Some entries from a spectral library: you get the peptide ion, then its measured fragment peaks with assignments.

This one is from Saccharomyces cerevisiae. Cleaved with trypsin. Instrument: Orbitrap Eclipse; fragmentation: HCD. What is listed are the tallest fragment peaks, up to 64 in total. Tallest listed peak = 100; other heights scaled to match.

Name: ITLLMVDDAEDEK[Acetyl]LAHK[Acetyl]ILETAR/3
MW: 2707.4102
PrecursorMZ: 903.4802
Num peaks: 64
169.134 6
175.120 18 y1
181.569 25
187.145 26 a2
197.129 37 b2-H2O
199.181 13 internal-LL-CO
203.122 8
215.140 33 b2
217.138 7 internal-LM-CO
227.176 15 internal-LL
245.132 7 internal-LM
265.192 6
290.147 6
294.953 11
310.214 100 b3-H2O
328.224 39 b3
347.205 16 y3
358.217 6 internal-LLM
413.314 12 a4
427.220 9
441.254 9
441.308 18 b4
459.265 13 internal-TLLM
476.248 15 y4
496.240 6
504.279 22
589.332 27 y5
674.384 26
682.408 7 y11(2+)
702.416 23 y6
710.275 18
737.925 6 y12-H2O(2+)
746.929 16 y12(2+)
787.469 30
793.317 6
804.443 12 y13(2+)
809.344 38
868.964 14 y14(2+)
872.521 32 y7
900.553 16
940.385 46
954.503 6 b9-H2O
961.995 30 y16(2+)
1009.581 54 y8
1011.003 6 y17-NH3(2+)
1014.597 31
1019.510 72 y17(2+)
1069.044 84 y18(2+)
1080.618 59 y9
1126.059 9 y19-NH3(2+)
1134.564 74 y19(2+)
1184.702 18
1191.107 33 y20(2+)
1193.702 36 y10
1195.694 8
1247.649 12 y21(2+)
1255.743 7
1363.809 15 y11
1457.802 10
1492.850 10 y12
1524.677 8
1541.696 16
1607.881 15 y13
1736.922 8 y14
Match confidence: highly likely, 90%

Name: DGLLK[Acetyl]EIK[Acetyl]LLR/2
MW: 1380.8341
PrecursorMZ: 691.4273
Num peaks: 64
120.081 3
126.091 25 K(ac)-NH3 immonium
136.076 10
143.118 3 K(ac) immonium
173.056 4 b2
175.119 18 y1
181.561 14
181.572 8
183.150 2
192.102 3
237.124 4
241.119 2
258.146 11 a3
267.170 2
272.161 3 internal-K[Acetyl]E-CO
282.146 2 internal-K[Acetyl]E-H2O
284.198 12 internal-LK[Acetyl]
286.141 54 b3
288.204 11 y2
294.953 6
300.156 7 internal-K[Acetyl]E
381.214 3 b4-H2O
386.215 2
397.282 3 internal-LLK[Acetyl]
399.225 10 b4
401.288 19 y3
413.241 7 internal-LK[Acetyl]E
417.213 3
450.213 4
456.247 4
492.317 13 y7(2+)
526.324 3 internal-LLK[Acetyl]E
533.284 5
541.335 4 a5
548.859 9 y8(2+)
569.331 6 b5
571.394 28 y4
583.349 3 internal-K[Acetyl]EIK[Acetyl]
597.284 7
678.940 4
684.478 36 y5
688.935 2
696.430 2
698.373 5 b6
747.417 3
786.887 4
795.516 4 y6-H2O
796.506 3
813.521 90 y6
818.888 4
862.443 3
871.940 6
881.398 4
904.448 2
907.421 2
917.408 2
922.463 2
922.965 3
926.442 3
935.413 4
965.622 2 y7-H2O
983.626 100 y7
1013.533 3
1096.710 40 y8
Match confidence: highly likely, 90%